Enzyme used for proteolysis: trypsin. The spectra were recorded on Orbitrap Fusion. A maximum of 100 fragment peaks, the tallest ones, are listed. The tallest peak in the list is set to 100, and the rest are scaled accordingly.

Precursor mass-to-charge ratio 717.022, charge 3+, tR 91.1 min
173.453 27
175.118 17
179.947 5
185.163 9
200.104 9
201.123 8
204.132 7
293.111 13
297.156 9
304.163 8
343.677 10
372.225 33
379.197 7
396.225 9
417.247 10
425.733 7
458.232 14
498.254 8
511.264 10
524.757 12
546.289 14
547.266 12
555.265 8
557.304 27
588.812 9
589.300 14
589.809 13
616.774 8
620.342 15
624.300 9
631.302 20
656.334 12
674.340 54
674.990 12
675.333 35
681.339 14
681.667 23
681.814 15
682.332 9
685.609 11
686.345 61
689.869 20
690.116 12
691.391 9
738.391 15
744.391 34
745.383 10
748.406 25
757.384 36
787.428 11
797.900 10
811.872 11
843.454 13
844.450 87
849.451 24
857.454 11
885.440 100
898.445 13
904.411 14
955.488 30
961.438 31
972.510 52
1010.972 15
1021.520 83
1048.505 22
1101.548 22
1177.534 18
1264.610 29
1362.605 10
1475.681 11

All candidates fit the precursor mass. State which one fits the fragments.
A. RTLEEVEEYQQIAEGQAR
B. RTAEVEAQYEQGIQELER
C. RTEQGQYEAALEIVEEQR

B
b and y ions matched in the spectrum: 2 for A, 22 for B and 2 for C.

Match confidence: 99%
Fragment matches: 175.118 [y1] | 304.163 [y2] | 417.247 [y3] | 546.289 [y4] | 674.340 [y5] | 787.428 [y6] | 844.450 [y7] | 972.510 [y8] | 1101.548 [y9] | 1264.610 [y10] | 631.302 [y16+++] | 458.232 [b4] | 557.304 [b5] | 686.345 [b6] | 343.677 [b6++] | 757.384 [b7] | 379.197 [b7++] | 885.440 [b8] | 1048.505 [b9] | 524.757 [b9++] | 1177.534 [b10] | 1362.605 [b12] | 681.814 [b12++] | 656.334 [y5-H2O] | 955.488 [y8-NH3] | 624.300 [y10-NH3++] | 200.104 [int. AQ] | 293.111 [int. YE]